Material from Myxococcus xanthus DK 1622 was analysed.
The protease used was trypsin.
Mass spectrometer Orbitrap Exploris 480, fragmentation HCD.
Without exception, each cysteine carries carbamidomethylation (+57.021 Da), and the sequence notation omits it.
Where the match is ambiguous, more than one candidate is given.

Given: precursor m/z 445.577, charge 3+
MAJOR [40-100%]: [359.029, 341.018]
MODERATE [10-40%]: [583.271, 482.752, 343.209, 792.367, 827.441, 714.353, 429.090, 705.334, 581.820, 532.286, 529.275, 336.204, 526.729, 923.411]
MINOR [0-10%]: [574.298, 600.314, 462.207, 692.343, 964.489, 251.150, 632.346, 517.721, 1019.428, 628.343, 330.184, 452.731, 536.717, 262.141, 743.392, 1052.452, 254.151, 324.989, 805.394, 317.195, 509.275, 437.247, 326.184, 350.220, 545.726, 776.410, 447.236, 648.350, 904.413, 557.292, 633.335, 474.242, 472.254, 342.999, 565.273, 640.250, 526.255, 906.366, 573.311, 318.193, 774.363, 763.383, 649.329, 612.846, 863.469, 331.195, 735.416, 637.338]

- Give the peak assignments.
  * 482.752 = y9²⁺
* 343.209 = y3
* 827.441 = y8
* 714.353 = y7
* 581.820 = y11²⁺
* 532.286 = y10²⁺
* 529.275 = y5
* 336.204 = internal VVH
* 600.314 = y6
* 964.489 = y9
* 632.346 = y12²⁺
* 254.151 = b3-H2O
* 326.184 = y3-NH3
* 350.220 = internal VHL
* 474.242 = y9-NH3²⁺
* 472.254 = y4
* 573.311 = y11-NH3²⁺
* 863.469 = b9
* 735.416 = b7

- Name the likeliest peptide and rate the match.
  ATVVHLNAGEPAR
Estimated probability: 0.99
Next best: none in contention

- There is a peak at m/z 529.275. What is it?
  The ion y5 accounts for m/z 529.275: the last 5 residues (GEPAR), charge 1+.

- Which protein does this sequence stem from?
  Lipoprotein (MXAN_1343, Q1DCM3), residues 102 to 114.

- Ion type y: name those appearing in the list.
  y3, y4, y5, y6, y7, y8, y9, y10, y11 and y12.

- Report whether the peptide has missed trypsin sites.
  Zero.